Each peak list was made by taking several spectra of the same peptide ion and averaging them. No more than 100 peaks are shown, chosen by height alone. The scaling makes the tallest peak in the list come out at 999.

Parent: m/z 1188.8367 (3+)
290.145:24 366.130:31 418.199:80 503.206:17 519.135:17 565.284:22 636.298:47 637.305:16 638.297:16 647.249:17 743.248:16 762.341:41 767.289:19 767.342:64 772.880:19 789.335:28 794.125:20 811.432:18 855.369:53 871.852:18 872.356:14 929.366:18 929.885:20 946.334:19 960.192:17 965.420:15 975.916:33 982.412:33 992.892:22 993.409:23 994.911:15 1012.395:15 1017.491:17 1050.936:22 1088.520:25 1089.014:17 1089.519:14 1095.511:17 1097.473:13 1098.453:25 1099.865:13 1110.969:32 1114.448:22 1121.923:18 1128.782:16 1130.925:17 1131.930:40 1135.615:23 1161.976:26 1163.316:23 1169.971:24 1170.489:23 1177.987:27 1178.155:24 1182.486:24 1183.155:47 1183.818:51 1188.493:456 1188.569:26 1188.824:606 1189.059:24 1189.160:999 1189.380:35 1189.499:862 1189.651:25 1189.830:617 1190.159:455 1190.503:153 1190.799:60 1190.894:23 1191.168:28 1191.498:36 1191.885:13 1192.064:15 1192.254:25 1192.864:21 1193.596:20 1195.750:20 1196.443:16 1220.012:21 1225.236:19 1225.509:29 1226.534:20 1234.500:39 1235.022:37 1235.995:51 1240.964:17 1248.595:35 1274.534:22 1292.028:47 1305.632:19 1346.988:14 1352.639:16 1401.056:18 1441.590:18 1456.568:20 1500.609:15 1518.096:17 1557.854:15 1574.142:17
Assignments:
y2+: 290.145
y4+: 418.199
y5+: 565.284
y6+: 636.298
y7+: 767.342
y9+: 982.412
y10+: 1097.473
y11+: 1225.509
y15++: 871.852
y18++: 992.892
b9+: 1095.511
b11+: 1305.632
b20++: 1170.489
b21++: 1234.500
b22++: 1292.028
b26++: 1500.609
b27++: 1574.142
y9-NH3+: 965.420
y20-NH3++: 1121.923
y21-H2O++: 1177.987
y22-H2O++: 1226.534
b20-NH3++: 1161.976
b25-NH3++: 1456.568
precursor-NH3+++: 1183.155
precursor+++: 1188.824
y6+ M+1: 637.305
y15++ M+1: 872.356
y18++ M+1: 993.409
precursor+++ M+1: 1189.160
precursor+++ M+2: 1189.499
precursor+++ M+3: 1189.830
First choice: LLMN[+0.9840]HPLDC[+57.0215]PIC[+57.0215]DQGGEC[+57.0215]DLQDQSMAFGADR
Certainty: probable
Modifications: deamidation on N4, carbamidomethylation on C9, carbamidomethylation on C12 and carbamidomethylation on C18; Formula: C145H226N42O53S5; Monoisotopic mass: 3563.4884 Da; Share of listed intensity explained: 59%

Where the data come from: This one is from Zea mays. The peptide ions were fragmented by CID.